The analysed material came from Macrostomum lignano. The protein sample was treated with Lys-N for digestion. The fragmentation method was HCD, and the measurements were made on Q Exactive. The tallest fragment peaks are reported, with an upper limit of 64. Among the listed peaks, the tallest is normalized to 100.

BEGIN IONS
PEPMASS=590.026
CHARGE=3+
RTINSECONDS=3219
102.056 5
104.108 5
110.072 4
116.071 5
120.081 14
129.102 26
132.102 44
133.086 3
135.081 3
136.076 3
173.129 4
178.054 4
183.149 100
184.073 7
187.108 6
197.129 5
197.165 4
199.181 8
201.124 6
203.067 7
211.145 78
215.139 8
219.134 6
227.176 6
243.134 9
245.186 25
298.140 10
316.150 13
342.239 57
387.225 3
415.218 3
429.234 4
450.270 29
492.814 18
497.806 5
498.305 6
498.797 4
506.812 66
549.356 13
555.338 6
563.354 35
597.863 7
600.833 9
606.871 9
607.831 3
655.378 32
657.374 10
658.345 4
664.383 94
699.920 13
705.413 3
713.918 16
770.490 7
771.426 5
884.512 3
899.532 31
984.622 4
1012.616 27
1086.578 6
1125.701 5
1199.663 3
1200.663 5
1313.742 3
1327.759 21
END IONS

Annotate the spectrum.
y1 = 132.102, y2 = 245.186, y3 = 342.239, b7 = 770.490, b8 = 899.532, b8^2 = 450.270, b9 = 1012.616, b9^2 = 506.812, b10 = 1125.701, b10^2 = 563.354, b11^2 = 606.871, b12 = 1327.759, b12^2 = 664.383, b13^2 = 713.918, y2-H2O = 227.176, b9-H2O^2 = 497.806, b11-H2O^2 = 597.863, b12-H2O^2 = 655.378, a9 = 984.622, internal LS-CO = 173.129, internal PL-CO = 183.149, internal VP = 197.129, internal LS = 201.124, internal SD = 203.067, internal PL = 211.145, internal IT = 215.139, internal IE = 243.134, internal LSD-H2O = 298.140, internal LSD = 316.150, internal LSDV = 415.218, internal ILSD = 429.234, imm. E = 102.056, b9-H2O^2 M+1 = 498.305

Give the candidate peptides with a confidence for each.
KITRGTIEILSDVPLI (confidence 0.99)